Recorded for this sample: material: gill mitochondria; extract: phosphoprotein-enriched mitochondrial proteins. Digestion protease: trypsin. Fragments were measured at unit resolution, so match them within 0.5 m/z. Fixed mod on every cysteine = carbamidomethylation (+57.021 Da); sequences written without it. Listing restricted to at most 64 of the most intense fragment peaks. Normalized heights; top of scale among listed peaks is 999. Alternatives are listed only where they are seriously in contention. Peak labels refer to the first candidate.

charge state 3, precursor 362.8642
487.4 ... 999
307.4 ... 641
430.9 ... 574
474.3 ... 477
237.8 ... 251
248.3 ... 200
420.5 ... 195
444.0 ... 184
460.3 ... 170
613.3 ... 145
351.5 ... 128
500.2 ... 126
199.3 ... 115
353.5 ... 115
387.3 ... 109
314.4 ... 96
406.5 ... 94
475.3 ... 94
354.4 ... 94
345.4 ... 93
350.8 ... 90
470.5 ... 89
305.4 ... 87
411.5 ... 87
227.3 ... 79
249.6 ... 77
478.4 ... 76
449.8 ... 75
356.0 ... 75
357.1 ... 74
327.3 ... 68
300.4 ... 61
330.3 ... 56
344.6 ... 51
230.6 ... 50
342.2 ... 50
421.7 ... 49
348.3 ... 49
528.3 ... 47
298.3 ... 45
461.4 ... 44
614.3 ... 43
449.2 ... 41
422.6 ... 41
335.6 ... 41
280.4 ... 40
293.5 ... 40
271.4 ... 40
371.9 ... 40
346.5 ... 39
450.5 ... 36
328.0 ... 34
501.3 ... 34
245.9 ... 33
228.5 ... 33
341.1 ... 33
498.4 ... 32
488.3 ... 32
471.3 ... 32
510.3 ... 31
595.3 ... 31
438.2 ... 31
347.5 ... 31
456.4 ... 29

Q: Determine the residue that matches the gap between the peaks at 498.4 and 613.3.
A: The separation is 114.9, consistent with aspartate (D) at residue mass 115.0.

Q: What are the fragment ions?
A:
248.3: y2
474.3: y4
237.8: y4^2+
430.9: y7^2+
487.4: y8^2+
227.3: b2
498.4: b4
613.3: b5
307.4: b5^2+
420.5: b7^2+
411.5: b7-H2O^2+
199.3: a2
475.3: y4 iso1
614.3: b5 iso1

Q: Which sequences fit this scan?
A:
  LLRDDPETK | very high, 99%

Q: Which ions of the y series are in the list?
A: y2, y4, y7 and y8.

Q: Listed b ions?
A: b2, b4, b5 and b7.

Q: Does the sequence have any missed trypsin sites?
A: The peptide has 1, after R3.